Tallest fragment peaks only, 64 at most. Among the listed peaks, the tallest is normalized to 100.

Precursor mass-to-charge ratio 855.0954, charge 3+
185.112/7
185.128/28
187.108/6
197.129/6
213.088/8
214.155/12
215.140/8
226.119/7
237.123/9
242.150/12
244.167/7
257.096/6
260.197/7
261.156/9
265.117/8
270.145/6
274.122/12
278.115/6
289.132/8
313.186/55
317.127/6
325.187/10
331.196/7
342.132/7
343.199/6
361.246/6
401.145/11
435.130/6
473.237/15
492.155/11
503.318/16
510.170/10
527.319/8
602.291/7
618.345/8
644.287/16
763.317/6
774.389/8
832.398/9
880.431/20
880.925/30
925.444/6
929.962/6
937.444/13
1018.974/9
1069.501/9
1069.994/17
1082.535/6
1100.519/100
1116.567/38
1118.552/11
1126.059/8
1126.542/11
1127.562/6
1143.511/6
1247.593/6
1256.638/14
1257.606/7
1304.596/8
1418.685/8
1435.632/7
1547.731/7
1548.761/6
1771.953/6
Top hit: unknown
Measured neutral mass: 2562.264 Da

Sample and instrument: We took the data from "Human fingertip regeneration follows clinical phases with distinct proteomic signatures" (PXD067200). Species sampled: Homo sapiens. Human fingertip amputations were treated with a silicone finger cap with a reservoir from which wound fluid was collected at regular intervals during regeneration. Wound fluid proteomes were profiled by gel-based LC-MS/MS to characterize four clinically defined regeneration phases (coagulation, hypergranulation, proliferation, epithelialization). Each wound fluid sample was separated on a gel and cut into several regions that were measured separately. The sample: material: wound fluid; clinical group: fingertip amputation wound; treatment: silicone finger cap. The digest was prepared with trypsin. The spectra were recorded on Q Exactive HF.